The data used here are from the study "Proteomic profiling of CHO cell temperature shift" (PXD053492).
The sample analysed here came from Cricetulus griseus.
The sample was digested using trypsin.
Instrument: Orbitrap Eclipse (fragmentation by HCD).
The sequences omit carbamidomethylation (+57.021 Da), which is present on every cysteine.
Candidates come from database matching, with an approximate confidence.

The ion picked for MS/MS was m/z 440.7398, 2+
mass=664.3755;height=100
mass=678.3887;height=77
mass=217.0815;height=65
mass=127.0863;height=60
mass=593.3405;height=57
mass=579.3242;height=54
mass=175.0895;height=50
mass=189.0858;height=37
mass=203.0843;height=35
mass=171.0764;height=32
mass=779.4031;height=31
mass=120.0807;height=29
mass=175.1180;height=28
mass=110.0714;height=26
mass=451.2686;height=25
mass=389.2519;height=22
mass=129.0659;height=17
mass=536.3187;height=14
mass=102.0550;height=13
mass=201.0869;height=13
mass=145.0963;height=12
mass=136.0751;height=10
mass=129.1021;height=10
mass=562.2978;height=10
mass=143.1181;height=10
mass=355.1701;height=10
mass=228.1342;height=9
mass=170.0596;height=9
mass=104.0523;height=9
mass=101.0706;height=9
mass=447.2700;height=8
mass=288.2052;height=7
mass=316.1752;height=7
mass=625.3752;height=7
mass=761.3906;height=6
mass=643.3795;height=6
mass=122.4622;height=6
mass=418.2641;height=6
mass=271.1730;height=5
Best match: AMVQYLR [0.99]
Elemental formula: C39H65N11O10S
Theoretical neutral mass: 879.4637 Da
Error: +1.6 ppm
Intensity explained: 34%
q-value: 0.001
Precursor neutral mass: 879.465 Da
Peak assignments:
mass=664.3755;height=100 [?]
mass=678.3887;height=77 [y5+]
mass=217.0815;height=65 [?]
mass=127.0863;height=60 [?]
mass=593.3405;height=57 [?]
mass=579.3242;height=54 [y4+]
mass=175.0895;height=50 [a2+]
mass=189.0858;height=37 [?]
mass=203.0843;height=35 [b2+]
mass=171.0764;height=32 [?]
mass=779.4031;height=31 [?]
mass=120.0807;height=29 [?]
mass=175.1180;height=28 [y1+]
mass=110.0714;height=26 [?]
mass=451.2686;height=25 [y3+]
mass=389.2519;height=22 [?]
mass=129.0659;height=17 [?]
mass=536.3187;height=14 [?]
mass=102.0550;height=13 [?]
mass=201.0869;height=13 [?]
mass=145.0963;height=12 [?]
mass=136.0751;height=10 [immonium Y]
mass=129.1021;height=10 [?]
mass=562.2978;height=10 [y4-NH3+]
mass=143.1181;height=10 [?]
mass=355.1701;height=10 [?]
mass=228.1342;height=9 [?]
mass=170.0596;height=9 [?]
mass=104.0523;height=9 [immonium M]
mass=101.0706;height=9 [immonium Q]
mass=447.2700;height=8 [?]
mass=288.2052;height=7 [y2+]
mass=316.1752;height=7 [?]
mass=625.3752;height=7 [?]
mass=761.3906;height=6 [?]
mass=643.3795;height=6 [?]
mass=122.4622;height=6 [?]
mass=418.2641;height=6 [?]
mass=271.1730;height=5 [y2-NH3+]
Looks chimeric with: TDAGFTLR/2 at m/z 440.73, with b2+ 217.0815, y3+ 389.2519, y4+ 536.3187, y5+ 593.3405, y6+ 664.3755, y7+ 779.4031